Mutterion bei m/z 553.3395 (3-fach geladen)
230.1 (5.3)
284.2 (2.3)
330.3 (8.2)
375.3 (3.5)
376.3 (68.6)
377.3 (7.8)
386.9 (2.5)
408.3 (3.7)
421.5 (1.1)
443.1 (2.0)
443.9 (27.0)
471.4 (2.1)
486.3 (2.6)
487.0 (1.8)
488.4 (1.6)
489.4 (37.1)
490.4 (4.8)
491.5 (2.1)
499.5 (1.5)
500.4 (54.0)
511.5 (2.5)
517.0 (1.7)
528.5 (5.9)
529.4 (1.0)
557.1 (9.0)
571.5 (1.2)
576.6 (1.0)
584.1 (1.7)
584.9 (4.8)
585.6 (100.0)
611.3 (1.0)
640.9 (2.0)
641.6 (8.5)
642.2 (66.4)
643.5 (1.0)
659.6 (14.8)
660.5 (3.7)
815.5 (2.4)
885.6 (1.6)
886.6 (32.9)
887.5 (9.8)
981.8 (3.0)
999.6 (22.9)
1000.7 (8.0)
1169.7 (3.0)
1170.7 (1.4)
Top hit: [+229.1629]-NWLDGAIIGLK[+229.1629]
Probability: 99%
Modifications: a TMT 6/10/11-plex tag on the N-terminus and a TMT 6/10/11-plex tag on K11; Elemental formula: C72[13C]8H130N16[15N]2O19; Theoretical neutral mass: 1656.9969 Da; Error: -0.1 ppm; Intensity explained: 92%; Bonds covered: 7 of 10; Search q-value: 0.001
Annotated peaks: 376.3: y1 +K[+229.1629]; 489.4: y2 +L; 659.6: y4 +IG; 330.3: y4^2+; 386.9: y5^2+ +I; 643.5: b3 +[+229.1629]-NWL; 815.5: b5 +DG; 408.3: b5^2+; 886.6: b6 +A; 443.9: b6^2+; 999.6: b7 +I; 500.4: b7^2+; 557.1: b8^2+ +I; 1169.7: b9 +G; 585.6: b9^2+; 642.2: b10^2+ +L; 471.4: y2-H2O; 528.5: y3-H2O; 641.6: y4-H2O; 377.3: y1 13C; 490.4: y2 13C; 529.4: y3-H2O 13C; 660.5: y4 13C; 887.5: b6 13C; 1000.7: b7 13C; 1170.7: b9 13C

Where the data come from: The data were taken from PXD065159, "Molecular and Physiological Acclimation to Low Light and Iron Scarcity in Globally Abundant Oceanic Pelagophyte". Material from Pelagomonas calceolata was analysed. Sample details: strain: CCMP1756; material: cells; medium: Aquil synthetic seawater; mixed conditions: iron replete, deplete and resupply at high and low light, day and night, plus pooled reference; fraction: 10. Digested with trypsin. The mass spectrometer used was LTQ Orbitrap Velos, with CID as the fragmentation method. Fragment tolerance: 0.5 m/z.